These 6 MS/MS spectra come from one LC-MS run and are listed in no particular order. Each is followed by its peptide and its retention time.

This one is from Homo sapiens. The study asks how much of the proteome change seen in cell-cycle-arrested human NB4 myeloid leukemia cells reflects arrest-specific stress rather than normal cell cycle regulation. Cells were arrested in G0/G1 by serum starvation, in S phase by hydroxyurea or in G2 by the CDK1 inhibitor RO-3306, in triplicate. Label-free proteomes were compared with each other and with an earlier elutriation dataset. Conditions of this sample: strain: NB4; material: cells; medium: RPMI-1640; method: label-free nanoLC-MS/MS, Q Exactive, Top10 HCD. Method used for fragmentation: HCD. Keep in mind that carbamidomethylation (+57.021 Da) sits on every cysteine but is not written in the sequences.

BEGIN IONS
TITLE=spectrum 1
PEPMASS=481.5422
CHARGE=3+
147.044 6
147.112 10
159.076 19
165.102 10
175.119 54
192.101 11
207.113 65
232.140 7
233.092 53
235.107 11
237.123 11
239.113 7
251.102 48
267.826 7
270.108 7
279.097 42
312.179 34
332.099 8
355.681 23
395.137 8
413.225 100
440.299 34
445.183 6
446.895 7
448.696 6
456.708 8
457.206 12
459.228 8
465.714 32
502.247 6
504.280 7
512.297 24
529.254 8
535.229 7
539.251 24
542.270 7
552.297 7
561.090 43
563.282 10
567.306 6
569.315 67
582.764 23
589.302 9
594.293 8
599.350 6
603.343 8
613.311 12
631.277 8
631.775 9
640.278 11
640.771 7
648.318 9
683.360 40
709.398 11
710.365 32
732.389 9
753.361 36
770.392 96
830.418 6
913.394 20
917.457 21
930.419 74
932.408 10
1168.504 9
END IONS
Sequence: YDSFCSNGVTHR
Conf.: 99%
Assignments: y3 413.225, y7 770.392, y8 930.419, y5 569.315, int. SF-CO 207.113, y1 175.119, a2 251.102, b2 279.097, y6 683.360, y7-NH3 753.361, y2 312.179, y8++ 465.714, y9++ 539.251, y4 512.297, y10++ 582.764, y8-NH3 913.394, y8-NH3++ 457.206, int. SF 235.107, y11++ 640.278, y11-H2O++ M+1 631.775, y11-H2O++ 631.277, int. SFC 395.137, y8-H2O++ 456.708, int. TH 239.113
Retention time: 38.4 min

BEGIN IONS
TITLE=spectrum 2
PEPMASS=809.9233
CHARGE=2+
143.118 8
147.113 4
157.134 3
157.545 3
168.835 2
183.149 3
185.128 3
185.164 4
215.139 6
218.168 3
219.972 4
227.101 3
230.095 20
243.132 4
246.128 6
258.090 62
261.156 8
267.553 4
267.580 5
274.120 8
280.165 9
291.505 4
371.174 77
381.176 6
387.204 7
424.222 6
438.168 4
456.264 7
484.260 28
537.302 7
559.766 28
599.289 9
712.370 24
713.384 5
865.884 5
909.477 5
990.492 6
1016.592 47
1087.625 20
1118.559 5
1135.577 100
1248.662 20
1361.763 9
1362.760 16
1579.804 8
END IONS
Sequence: PCLLPEVCLLYNK
Conf.: 99%
Assignments: y9 1135.577, b3 371.174, b2 258.090, b4 484.260, int. PEVCLL 712.370, y10 1248.662, a2 230.095, int. CL 274.120, y2 261.156, a4 456.264, int. CLL 387.204, y4 537.302, int. CL-CO 246.128, y3 424.222, y7 909.477, y9-NH3 1118.559, y1 147.113, int. PE 227.101
Retention time: 93.1 min

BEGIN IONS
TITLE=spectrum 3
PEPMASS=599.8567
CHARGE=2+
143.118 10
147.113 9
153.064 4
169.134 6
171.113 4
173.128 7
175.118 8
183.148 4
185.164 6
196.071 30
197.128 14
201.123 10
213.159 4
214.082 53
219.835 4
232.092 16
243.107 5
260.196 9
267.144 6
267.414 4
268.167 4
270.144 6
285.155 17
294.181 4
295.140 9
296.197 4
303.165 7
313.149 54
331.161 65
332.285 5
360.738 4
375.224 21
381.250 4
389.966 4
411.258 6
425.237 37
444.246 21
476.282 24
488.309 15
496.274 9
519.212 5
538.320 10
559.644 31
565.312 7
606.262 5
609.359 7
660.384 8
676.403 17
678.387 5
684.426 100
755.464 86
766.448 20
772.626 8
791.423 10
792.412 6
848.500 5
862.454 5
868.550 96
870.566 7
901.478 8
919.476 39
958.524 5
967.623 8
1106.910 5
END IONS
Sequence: [+43.0058]-STVLAPVIDLK
Conf.: 99%
Assignments: y6 684.426, y8 868.550, y7 755.464, b3 331.161, b3-H2O 313.149, b2-H2O 214.082, int. PVID 425.237, y3 375.224, b4 444.246, b2 232.092, y4 488.309, int. PV 197.128, int. TV 201.123, int. PVIDL 538.320, y2 260.196, y1 147.113, y9 967.623, int. TV-CO 173.128, a3 303.165, int. PV-CO 169.134, int. VL-CO 185.164, int. VLAP 381.250, int. APV 268.167, int. VL 213.159
Retention time: 100.2 min

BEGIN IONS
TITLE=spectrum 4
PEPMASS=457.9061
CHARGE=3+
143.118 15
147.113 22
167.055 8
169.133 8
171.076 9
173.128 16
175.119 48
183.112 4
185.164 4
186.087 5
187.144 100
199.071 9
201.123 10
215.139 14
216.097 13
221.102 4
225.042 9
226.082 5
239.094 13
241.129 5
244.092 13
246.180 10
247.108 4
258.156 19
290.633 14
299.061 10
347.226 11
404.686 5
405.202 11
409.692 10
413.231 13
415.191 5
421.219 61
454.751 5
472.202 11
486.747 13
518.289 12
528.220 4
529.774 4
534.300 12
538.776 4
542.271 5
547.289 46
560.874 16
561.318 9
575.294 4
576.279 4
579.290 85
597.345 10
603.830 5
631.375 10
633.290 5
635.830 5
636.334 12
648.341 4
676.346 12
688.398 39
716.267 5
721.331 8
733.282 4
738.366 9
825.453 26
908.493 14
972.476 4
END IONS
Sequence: TLGQM[+15.9949]HGLLTER
Conf.: 99%
Assignments: a2 187.144, y10++ 579.290, y1 175.119, y10-CH4SO++ 547.289, y6 688.398, y7 825.453, b2 215.139, y8-CH4SO 908.493, y8++ 486.747, y7++ 413.231, y4 518.289, y3 405.202, y5 631.375, y11++ 635.830, y9-NH3++ 542.271, y8-CH4SO++ 454.751, y11-CH4SO++ 603.830, int. GQ 186.087, y8 972.476
Retention time: 44.2 min

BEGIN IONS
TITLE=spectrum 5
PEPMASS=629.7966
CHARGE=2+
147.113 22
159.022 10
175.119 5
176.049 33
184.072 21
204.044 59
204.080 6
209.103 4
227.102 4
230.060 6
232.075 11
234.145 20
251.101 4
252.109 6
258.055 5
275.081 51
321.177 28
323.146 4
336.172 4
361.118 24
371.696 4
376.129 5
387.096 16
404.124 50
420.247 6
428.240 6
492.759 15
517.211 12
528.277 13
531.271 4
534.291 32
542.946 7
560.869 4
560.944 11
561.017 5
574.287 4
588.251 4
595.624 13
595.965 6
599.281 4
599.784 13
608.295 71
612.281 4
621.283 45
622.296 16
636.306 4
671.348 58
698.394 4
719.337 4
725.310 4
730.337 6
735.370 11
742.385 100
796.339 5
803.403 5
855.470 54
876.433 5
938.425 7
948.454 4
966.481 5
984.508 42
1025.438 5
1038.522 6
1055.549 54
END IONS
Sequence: [+43.0058]-CAEIAHNVSSK
Conf.: 99%
Assignments: y7 742.385, b1 204.044, y6 671.348, y8 855.470, y10 1055.549, b2 275.081, b3 404.124, precursor-NH3++ 621.283, y9 984.508, a1 176.049, y5 534.291, y3 321.177, y1 147.113, y2 234.145, y9++ 492.759, y10++ 528.277, b4 517.211, b8 938.425, int. HN 252.109, y8++ 428.240, y10-NH3 1038.522, y4 420.247, a3 376.129, b9 1025.438, b6 725.310, int. AHN 323.146, y7++ 371.696, b5 588.251, int. AH 209.103
Retention time: 42.1 min

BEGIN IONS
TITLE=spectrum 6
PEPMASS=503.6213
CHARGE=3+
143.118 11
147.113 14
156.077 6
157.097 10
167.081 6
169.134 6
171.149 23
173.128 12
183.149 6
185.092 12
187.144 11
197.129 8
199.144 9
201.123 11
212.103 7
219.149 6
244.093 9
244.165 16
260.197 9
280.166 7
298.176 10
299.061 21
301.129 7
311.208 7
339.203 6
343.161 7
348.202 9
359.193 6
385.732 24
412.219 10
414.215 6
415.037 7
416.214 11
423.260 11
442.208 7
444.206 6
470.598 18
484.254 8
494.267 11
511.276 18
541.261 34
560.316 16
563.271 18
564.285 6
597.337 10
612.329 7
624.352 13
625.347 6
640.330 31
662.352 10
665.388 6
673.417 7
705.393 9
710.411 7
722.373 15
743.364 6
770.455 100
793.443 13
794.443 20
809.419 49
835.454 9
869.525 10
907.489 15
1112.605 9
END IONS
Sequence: VPSLNEVPLHYLK
Conf.: 99%
Assignments: y6 770.455, int. PSLNE 541.261, b6 640.330, y6++ 385.732, y12+++ 470.598, y4 560.316, b7-NH3 722.373, y1 147.113, int. PLHYL 624.352, y3 423.260, int. PSL 298.176, y7 869.525, int. PSLN 412.219, int. PLH 348.202, y2 260.197, y9 1112.605, y12++ 705.393, b2 197.129, int. PSL-H2O 280.166, int. NEV 343.161, a2 169.134, int. LHY 414.215, int. SLNE 444.206
Retention time: 73.7 min